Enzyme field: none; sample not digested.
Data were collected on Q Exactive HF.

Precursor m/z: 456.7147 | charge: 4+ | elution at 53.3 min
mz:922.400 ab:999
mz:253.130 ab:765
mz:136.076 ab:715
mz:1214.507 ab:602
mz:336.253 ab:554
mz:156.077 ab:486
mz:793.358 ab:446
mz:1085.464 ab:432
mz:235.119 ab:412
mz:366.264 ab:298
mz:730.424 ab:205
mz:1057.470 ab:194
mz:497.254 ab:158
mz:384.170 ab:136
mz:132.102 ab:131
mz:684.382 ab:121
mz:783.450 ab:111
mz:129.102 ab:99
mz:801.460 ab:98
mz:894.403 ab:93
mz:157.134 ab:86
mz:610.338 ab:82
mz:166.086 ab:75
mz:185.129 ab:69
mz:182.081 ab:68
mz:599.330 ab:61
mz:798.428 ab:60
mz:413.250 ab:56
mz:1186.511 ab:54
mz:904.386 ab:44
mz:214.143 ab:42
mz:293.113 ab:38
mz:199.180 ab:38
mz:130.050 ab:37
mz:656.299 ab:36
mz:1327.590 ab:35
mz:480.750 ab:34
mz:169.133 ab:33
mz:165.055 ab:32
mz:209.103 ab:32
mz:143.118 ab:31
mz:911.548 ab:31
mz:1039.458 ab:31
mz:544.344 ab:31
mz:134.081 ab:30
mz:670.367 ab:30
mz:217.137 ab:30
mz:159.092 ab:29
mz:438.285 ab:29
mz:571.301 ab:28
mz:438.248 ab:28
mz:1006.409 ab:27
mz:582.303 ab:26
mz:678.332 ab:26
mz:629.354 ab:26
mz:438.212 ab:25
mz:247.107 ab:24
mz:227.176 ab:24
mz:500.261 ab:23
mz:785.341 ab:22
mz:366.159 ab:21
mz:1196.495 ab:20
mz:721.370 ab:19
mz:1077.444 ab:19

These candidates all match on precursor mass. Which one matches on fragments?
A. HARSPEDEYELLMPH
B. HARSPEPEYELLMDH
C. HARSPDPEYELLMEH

A, sequence HARSPEDEYELLMPH. Matched ions (b and y): 12 for A, 3 for B and 2 for C.

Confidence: almost certain
Annotation: 922.40 -> b8, 253.13 -> y2, 136.08 -> imm Y, 1214.51 -> b10, 156.08 -> y1, 793.36 -> b7, 1085.46 -> b9, 235.12 -> y2-18, 1057.47 -> a9, 497.25 -> y4, 384.17 -> y3, 894.40 -> a8, 610.34 -> y5, 1186.51 -> a10, 904.39 -> b8-18, 293.11 -> int EY, 199.18 -> int LL-28, 1327.59 -> b11, 209.10 -> b2, 678.33 -> b6, 227.18 -> int LL, 366.16 -> y3-18, 1196.50 -> b10-18, 721.37 -> y6-18